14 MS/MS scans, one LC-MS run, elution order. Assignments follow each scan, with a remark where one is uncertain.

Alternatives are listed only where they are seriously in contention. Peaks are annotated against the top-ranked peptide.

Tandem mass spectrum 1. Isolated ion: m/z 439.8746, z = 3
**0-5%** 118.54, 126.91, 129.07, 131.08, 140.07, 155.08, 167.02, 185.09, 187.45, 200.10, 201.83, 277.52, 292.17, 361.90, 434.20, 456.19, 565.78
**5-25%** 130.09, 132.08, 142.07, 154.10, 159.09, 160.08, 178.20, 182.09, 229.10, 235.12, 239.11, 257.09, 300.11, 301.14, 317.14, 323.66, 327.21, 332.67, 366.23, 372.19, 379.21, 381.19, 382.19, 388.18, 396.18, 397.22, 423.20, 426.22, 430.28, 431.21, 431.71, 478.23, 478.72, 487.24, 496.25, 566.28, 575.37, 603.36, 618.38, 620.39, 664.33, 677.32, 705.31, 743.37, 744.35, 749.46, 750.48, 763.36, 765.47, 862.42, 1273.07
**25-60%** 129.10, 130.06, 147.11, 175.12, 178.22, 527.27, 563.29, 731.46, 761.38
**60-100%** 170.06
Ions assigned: 761.38 (y6), 527.27 (y4), 175.12 (y1), 381.19 (y6(2+)), 426.22 (y3), 478.23 (y8-18(2+)), 664.33 (y5), 332.67 (y5(2+)), 323.66 (y5-18(2+)), 372.19 (y6-18(2+)), 487.24 (y8(2+)), 862.42 (y7), 744.35 (y6-17), 743.37 (y6-18), 478.72 (y8-17(2+)), 396.18 (b7(2+)), 159.09 (immonium W), 423.20 (y7-17(2+)), 566.28 (y10(2+)), 456.19 (b4), 434.20 (prec-17(3+))
Rank 1: WSAQ(-17.03)TPHTHNR (confidence 75%)

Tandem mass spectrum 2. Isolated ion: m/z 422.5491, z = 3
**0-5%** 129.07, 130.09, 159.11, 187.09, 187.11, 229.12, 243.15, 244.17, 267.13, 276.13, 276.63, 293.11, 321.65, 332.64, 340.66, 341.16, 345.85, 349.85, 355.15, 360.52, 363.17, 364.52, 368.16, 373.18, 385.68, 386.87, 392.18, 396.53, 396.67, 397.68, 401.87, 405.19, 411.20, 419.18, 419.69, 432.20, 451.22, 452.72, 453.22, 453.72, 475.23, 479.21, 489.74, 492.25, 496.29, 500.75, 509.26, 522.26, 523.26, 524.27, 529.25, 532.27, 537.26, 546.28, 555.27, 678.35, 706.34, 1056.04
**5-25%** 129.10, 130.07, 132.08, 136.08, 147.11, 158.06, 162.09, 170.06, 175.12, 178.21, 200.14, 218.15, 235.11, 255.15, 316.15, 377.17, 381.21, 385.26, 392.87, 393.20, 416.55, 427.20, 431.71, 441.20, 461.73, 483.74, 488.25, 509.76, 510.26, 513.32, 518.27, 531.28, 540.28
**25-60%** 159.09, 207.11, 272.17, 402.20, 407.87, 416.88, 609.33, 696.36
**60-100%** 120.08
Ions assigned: 159.09 (immonium W), 416.88 (prec-17(3+)), 272.17 (y2), 483.74 (y8(2+)), 255.15 (y2-17), 540.28 (y9(2+)), 385.26 (y3), 175.12 (y1), 416.55 (prec-18(3+)), 513.32 (y4), 377.17 (b6(2+)), 441.20 (b7(2+)), 531.28 (y9-18(2+)), 419.69 (y7(2+)), 475.23 (y8-17(2+)), 340.66 (y5(2+)), 243.15 (b4(2+)), 496.29 (y4-17), 537.26 (b9-18(2+)), 360.52 (y9(3+)), 368.16 (b6-18(2+))
Rank 1: WLKGTEQLPR plus a calcium ion in place of two protons (+37.947 Da), site not determined (confidence 90%)

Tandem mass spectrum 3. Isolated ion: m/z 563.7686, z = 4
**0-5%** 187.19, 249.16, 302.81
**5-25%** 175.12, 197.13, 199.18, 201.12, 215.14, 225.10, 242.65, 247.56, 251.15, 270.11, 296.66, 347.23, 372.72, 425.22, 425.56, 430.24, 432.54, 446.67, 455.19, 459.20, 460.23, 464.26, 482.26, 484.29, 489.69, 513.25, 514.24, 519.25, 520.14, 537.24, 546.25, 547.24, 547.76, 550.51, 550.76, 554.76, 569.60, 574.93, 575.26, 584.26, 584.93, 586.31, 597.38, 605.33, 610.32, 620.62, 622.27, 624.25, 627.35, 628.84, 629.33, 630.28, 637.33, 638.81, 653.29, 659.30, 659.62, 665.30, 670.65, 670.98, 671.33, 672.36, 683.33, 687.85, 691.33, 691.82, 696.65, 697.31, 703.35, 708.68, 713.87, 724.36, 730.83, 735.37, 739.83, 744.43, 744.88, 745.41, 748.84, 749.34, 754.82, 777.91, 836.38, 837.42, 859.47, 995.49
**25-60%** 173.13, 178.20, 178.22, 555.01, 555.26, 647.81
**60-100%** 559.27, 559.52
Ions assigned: 559.52 (prec-17(4+)), 559.27 (prec-18(4+)), 484.29 (y4), 215.14 (a2), 749.34 (y13(2+) 13C), 610.32 (b5-18), 347.23 (y3), 670.98 (y17(3+) 13C), 672.36 (y12(2+)), 482.26 (b4-18), 739.83 (y13-18(2+)), 748.84 (y13(2+)), 597.38 (y5), 859.47 (y7), 489.69 (b8-18(2+)), 670.65 (y17(3+)), 624.25 (b11-18(2+)), 242.65 (y4(2+)), 628.84 (y11(2+)), 372.72 (y6(2+)), 455.19 (b7(2+)), 270.11 (int. PGD), 754.82 (b13(2+)), 430.24 (y7(2+)), 446.67 (b7-17(2+)), 584.93 (y15(3+))
Rank 1: ELKEQQDSPGDKDFLHSLK with a calcium ion in place of two protons (+37.947 Da) (unlocalised) (confidence 90%)

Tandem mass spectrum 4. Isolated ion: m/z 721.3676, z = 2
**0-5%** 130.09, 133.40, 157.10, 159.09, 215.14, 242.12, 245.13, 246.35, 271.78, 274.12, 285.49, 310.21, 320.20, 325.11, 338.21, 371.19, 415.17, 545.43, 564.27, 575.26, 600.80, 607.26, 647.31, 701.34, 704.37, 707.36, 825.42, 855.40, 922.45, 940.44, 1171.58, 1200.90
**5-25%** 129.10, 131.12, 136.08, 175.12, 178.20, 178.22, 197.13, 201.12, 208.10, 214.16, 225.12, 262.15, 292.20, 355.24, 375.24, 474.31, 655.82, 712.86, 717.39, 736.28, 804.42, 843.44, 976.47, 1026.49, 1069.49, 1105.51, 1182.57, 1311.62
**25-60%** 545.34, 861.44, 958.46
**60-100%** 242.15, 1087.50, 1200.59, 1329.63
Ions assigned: 1200.59 (y12), 1087.50 (y11), 242.15 (b2), 545.34 (y5), 861.44 (y9), 958.46 (y10), 225.12 (b2-17), 375.24 (y3), 717.39 (y7), 1182.57 (y12-18), 1311.62 (y13-17), 655.82 (y13-18(2+)), 843.44 (y9-18), 175.12 (y1), 1069.49 (y11-18), 804.42 (y8), 262.15 (y2), 474.31 (y4), 214.16 (a2), 712.86 (prec-17(2+)), 355.24 (b3), 201.12 (int. LS), 338.21 (b3-17), 940.44 (y10-18), 600.80 (y12(2+)), 564.27 (b5-17), 245.13 (y2-17), 371.19 (int. QIE)
Rank 1: IQIED(-18.01)GSGDAVLSR (confidence 75%) / IQIE(-18.01)DGSGDAVLSR (confidence 10%)
These differ only in where the modification sits.

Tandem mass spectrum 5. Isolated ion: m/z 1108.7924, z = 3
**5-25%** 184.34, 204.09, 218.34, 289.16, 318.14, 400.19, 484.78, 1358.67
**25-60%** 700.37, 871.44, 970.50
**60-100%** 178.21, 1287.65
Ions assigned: 1287.65 (y13), 871.44 (y9), 700.37 (y7), 970.50 (y10), 1358.67 (y14), 289.16 (y3), 318.14 (int. PGY)
Rank 1: C(+57.02)TAC(+57.02)EPGYTGQYC(+57.02)EQC(+57.02)APGYVGNPSVQGGR picked at isotope +1 (confidence 60%)

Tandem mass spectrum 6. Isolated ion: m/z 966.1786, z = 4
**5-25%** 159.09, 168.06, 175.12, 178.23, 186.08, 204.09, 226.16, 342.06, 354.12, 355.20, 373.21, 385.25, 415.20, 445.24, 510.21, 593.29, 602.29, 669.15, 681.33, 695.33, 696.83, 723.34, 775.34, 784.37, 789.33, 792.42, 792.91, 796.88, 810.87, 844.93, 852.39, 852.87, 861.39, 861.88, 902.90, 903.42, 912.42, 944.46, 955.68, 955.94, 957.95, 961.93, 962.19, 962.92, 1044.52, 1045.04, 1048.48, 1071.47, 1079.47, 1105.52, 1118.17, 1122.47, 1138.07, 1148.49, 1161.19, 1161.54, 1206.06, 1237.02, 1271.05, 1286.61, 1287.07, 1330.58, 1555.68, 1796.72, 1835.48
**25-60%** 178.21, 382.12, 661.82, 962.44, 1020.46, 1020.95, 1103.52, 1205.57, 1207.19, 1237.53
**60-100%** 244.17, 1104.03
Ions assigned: 244.17 (y2), 1020.95 (y16(2+) 13C), 962.44 (prec-17(4+) 13C2), 1020.46 (y16(2+)), 382.12 (b3), 661.82 (y10(2+)), 962.19 (prec-17(4+) 13C), 355.20 (y3-18), 961.93 (prec-17(4+)), 226.16 (y2-18), 723.34 (b6), 510.21 (b4), 852.87 (b15-17(2+)), 695.33 (b12(2+)), 775.34 (b13(2+)), 1118.17 (y28(3+)), 861.39 (b15(2+)), 354.12 (a3), 852.39 (y7), 159.09 (immonium W), 810.87 (b14(2+)), 902.90 (b16-18(2+)), 602.29 (b11(2+)), 962.92 (y15-18(2+)), 1237.02 (y20(2+)), 1148.49 (b20(2+)), 373.21 (y3), 593.29 (b11-18(2+))
Rank 1: C(+39.99)THKGRPGPQTWC(+57.02)ATTPNFDEDQRWGYC(+57.02)VEPK (confidence 40%)

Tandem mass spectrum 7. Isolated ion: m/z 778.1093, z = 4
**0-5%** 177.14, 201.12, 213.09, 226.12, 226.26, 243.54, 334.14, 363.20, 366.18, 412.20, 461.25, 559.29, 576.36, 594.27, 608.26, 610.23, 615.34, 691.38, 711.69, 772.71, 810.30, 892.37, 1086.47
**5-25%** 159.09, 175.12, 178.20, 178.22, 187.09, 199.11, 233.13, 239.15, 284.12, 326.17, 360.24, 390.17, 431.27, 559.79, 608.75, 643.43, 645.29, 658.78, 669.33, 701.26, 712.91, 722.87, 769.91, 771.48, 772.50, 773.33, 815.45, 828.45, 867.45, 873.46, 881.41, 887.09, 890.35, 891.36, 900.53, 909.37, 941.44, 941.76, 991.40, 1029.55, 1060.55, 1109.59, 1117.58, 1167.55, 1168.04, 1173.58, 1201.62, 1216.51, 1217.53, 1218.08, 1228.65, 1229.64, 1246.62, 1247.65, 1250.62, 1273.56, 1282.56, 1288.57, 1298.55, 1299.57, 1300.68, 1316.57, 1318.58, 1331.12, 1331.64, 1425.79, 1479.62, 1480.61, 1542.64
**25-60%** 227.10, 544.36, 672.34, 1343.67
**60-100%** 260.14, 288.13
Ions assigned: 288.13 (b2), 260.14 (a2), 1343.67 (y12), 227.10 (int. PE), 672.34 (y12(2+)), 544.36 (y5), 1168.04 (y19(2+) 13C), 1117.58 (y10), 887.09 (y22(3+)), 326.17 (int. PEV), 643.43 (y6), 431.27 (y4), 1167.55 (y19(2+)), 175.12 (y1), 771.48 (y7), 900.53 (y8), 199.11 (int. TP), 360.24 (y3), 722.87 (y13(2+)), 1246.62 (y11), 1060.55 (y9), 1318.58 (b10), 941.44 (y23(3+)), 284.12 (int. PEG), 390.17 (int. YPE), 559.79 (y10(2+) 13C), 159.09 (immonium W), 559.29 (y10(2+))
Rank 1: TWYPEVPRC(+57.02)EW(+31.99)ETPEGC(+57.02)EQVLAGKR (confidence 85%)

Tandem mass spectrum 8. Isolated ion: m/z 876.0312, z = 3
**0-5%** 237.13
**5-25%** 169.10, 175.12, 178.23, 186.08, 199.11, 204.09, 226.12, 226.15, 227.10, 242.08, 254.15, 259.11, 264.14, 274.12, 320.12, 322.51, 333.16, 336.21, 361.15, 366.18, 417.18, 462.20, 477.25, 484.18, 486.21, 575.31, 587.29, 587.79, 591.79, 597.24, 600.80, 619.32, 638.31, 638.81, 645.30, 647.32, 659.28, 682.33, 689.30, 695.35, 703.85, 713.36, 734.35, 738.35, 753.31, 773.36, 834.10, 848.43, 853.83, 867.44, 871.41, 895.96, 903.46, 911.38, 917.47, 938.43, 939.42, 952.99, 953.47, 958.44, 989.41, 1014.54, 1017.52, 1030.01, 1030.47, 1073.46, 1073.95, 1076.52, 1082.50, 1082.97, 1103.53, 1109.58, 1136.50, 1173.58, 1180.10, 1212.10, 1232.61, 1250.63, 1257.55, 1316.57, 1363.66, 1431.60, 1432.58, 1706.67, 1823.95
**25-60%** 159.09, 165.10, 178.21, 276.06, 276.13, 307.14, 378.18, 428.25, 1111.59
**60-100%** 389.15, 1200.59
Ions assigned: 389.15 (int. IC(+57.02)D), 276.13 (b2), 378.18 (y3), 307.14 (y2), 159.09 (immonium W), 734.35 (y7), 1073.46 (y10), 259.11 (b2-17), 958.44 (y9), 989.41 (y18(2+)), 333.16 (b3), 361.15 (y3-17), 1316.57 (y12), 853.83 (y15(2+)), 619.32 (y6), 477.25 (y4), 462.20 (b4), 1431.60 (y13), 1073.95 (y19-17(2+)), 1706.67 (y15), 871.41 (y8)
Rank 1: FQGEWGTIC(+57.02)DDGWDSHDAAVAC(+57.02)K picked at isotope +1 (confidence 99%)

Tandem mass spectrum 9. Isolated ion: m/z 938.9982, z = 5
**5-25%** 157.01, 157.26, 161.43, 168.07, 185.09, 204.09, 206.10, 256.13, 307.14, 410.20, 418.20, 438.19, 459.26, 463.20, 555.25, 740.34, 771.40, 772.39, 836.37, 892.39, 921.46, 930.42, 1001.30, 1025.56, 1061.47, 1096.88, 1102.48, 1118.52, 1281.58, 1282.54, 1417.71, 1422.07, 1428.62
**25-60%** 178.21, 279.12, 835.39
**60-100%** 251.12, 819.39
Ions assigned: 251.12 (a2), 819.39 (y7), 279.12 (b2), 410.20 (y7(2+)), 463.20 (b4-18), 930.42 (y8-17), 307.14 (y2), 1281.58 (y11), 1118.52 (y10), 1428.62 (y12), 555.25 (int. PDQVD), 892.39 (b8), 438.19 (y3)
Rank 1: MFTTAPDQVDKEDEDFQESNKMHSMN(+0.98)GFM(+15.99)YGNQPGLNMC(+57.02)K picked at isotope +2 (confidence 30%) / MFTTAPDQVDKEDEDFQESNKMHSMNGFM(+15.99)YGNQPGLNMC(+57.02)K picked at isotope +3 (confidence 10%) / MFTTAPDQVDKEDEDFQESN(+0.98)KMHSMNGFM(+15.99)YGNQPGLNMC(+57.02)K picked at isotope +2 (confidence 5%)
The extra dalton could be deamidation or an isotope peak.

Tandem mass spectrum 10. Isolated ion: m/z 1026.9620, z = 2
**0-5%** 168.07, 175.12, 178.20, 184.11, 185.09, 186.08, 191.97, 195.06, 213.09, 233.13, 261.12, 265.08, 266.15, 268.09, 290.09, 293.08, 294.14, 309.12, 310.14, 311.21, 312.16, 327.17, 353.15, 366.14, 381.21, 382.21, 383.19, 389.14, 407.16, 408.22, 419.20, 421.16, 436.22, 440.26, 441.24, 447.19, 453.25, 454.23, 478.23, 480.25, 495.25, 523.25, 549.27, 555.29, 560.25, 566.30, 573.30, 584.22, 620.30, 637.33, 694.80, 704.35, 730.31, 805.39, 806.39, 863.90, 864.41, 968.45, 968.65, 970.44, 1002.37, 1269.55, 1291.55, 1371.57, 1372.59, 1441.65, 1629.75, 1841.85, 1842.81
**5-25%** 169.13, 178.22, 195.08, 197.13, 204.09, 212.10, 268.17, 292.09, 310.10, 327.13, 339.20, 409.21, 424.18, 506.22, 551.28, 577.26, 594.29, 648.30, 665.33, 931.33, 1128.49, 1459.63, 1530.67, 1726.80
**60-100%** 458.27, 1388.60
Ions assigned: none
Rank 1: unidentified

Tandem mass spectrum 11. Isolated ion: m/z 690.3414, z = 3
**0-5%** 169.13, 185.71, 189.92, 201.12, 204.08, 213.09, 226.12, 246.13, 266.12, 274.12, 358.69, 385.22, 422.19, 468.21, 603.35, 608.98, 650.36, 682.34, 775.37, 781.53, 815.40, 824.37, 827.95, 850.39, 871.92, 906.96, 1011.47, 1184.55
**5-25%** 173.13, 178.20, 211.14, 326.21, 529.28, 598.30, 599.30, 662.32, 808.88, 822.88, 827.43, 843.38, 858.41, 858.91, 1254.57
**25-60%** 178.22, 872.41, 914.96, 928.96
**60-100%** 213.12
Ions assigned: 213.12 (y2), 928.96 (b18(2+)), 872.41 (b17(2+)), 843.38 (b8), 822.88 (b16(2+)), 529.28 (b5), 211.14 (int. PL), 326.21 (y3), 1011.47 (b10), 422.19 (b8(2+)), 226.12 (int. GPA)
Rank 1: ARTAEC(+57.02)PGPAQDASPLVLPP plus a sodium ion in place of a proton (+21.982 Da), site not determined (confidence 40%)

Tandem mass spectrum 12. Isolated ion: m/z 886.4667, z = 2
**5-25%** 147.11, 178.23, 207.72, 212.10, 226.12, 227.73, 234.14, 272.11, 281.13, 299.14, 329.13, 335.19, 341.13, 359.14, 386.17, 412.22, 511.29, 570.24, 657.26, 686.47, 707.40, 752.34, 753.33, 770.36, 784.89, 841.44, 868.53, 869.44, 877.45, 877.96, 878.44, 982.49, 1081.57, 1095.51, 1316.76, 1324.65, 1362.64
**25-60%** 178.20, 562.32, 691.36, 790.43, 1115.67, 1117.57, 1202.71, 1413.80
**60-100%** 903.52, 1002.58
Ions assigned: 1002.58 (y9), 903.52 (y8), 790.43 (y7), 691.36 (y6), 1115.67 (y10), 562.32 (y5), 1202.71 (y11), 1413.80 (y13), 212.10 (int. PN), 335.19 (y3), 877.96 (prec-17(2+)), 869.44 (b8), 570.24 (b5), 299.14 (int. SPN), 234.14 (y2), 753.33 (b7-17), 412.22 (int. PNSI), 707.40 (y13(2+)), 341.13 (b3-18), 770.36 (b7), 752.34 (b7-18), 982.49 (b9), 359.14 (b3), 272.11 (b2), 1081.57 (b10), 877.45 (prec-18(2+)), 1316.76 (y12), 1324.65 (b12), 281.13 (int. SPN-18), 657.26 (b6), 511.29 (int. PNSIV), 147.11 (y1), 386.17 (int. SPNS)
Rank 1: C(+39.99)KSPNSIVIVENLTSK (confidence 75%)

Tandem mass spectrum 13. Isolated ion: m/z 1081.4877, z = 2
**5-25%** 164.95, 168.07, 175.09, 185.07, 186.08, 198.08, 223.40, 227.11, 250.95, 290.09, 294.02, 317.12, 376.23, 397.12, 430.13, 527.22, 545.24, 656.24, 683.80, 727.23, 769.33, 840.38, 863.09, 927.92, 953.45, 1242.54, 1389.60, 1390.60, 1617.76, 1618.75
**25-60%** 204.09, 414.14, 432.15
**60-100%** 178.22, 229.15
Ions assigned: 229.15 (y2), 414.14 (b3-18), 432.15 (b3), 1618.75 (y14 13C), 527.22 (b4-18), 317.12 (b2), 1617.76 (y14), 376.23 (y3), 175.09 (a1), 545.24 (b4), 656.24 (int. PC(+57.02)SSSH), 683.80 (b12-18(2+))
Rank 1: W(+15.99)NDIPC(+57.02)SSSHLALC(+57.02)EFPI (confidence 40%)

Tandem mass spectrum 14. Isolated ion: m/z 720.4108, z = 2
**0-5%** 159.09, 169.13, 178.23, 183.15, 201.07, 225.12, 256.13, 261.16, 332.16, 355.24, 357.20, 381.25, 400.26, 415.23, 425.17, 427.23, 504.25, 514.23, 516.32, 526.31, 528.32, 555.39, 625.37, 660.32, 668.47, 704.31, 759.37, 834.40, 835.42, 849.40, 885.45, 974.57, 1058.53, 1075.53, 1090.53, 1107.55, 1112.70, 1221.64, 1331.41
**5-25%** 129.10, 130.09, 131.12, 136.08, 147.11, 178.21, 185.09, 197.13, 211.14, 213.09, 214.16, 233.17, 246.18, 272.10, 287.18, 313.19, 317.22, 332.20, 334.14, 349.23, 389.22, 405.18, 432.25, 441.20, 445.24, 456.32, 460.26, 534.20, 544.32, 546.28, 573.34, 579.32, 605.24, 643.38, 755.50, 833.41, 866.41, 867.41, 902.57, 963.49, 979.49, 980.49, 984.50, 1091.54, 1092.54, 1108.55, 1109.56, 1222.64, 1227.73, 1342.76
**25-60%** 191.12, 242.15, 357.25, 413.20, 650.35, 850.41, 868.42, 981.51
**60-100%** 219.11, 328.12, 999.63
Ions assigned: 328.12 (b3), 999.63 (y9), 357.25 (y3), 413.20 (a4), 441.20 (b4), 147.11 (y1), 643.38 (int. PFSIVV), 544.32 (int. PFSIV), 129.10 (y1-18), 867.41 (b8-18), 213.09 (b2), 456.32 (y4), 1342.76 (y12), 130.09 (y1-17), 445.24 (int. LPFS), 755.50 (y7), 1227.73 (y11), 185.09 (a2), 984.50 (b9), 902.57 (y8), 555.39 (y5), 332.16 (int. PFS), 1112.70 (y10), 885.45 (b8), 668.47 (y6)
Rank 1: PDDLPFSIVVPLK (confidence 99%)

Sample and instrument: Sample organism: Macaca mulatta. Proteins were cut into peptides with trypsin. MS/MS on Orbitrap Fusion Lumos, fragmentation by HCD.